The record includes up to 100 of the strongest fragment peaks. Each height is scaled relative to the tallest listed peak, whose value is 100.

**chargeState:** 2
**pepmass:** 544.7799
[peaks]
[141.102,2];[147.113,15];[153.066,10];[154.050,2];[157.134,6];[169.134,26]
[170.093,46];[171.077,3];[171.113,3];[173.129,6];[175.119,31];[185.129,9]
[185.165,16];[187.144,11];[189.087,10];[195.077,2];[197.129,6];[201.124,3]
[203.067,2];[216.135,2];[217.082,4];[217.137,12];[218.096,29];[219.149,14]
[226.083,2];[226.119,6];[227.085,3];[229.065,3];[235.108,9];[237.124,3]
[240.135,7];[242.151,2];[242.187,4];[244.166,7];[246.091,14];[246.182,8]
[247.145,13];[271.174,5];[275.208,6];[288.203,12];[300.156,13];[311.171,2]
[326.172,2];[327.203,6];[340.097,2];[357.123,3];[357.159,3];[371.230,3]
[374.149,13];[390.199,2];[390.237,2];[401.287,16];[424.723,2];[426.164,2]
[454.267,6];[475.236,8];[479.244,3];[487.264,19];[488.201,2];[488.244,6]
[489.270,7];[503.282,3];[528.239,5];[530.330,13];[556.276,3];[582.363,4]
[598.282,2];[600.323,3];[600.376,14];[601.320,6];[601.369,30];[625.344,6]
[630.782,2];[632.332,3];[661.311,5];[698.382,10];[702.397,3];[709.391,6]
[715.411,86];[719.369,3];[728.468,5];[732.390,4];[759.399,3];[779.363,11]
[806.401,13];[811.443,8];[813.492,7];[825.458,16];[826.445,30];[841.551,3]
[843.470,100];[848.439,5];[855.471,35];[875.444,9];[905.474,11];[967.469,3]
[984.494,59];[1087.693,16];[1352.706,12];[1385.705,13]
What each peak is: 175.119 y1 +R, 288.203 y2 +I, 401.287 y3 +I, 530.330 y4 +E, 601.369 y5 +A, 715.411 y6 +N, 843.470 y7 +Q, 246.091 b2 +NM, 374.149 b3 +Q, 271.174 y2-NH3, 698.382 y6-NH3, 825.458 y7-H2O, 826.445 y7-NH3, 479.244 y8-NH3²⁺, 229.065 b2-NH3, 357.123 b3-NH3, 218.096 a2
Best match: NMQNAEIIR
Conf.: high
PTMs: none
Chemical formula: C44H77N15O15S
Error: +0.8 ppm
Explained intensity: 38%
Bonds covered: 7 of 8
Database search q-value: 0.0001
Source protein: Cohesin subunit SA-1 (Stag1, Q9D3E6)
Position in protein: 141-149
Neutral mass: 1087.545 Da

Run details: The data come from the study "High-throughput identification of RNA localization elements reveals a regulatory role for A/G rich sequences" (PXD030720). The sample is from Mus musculus. Protein cleavage by trypsin. MS/MS acquired on Q Exactive HF. Processing: isotope clusters collapsed and converted to charge 1; other peaks left as measured.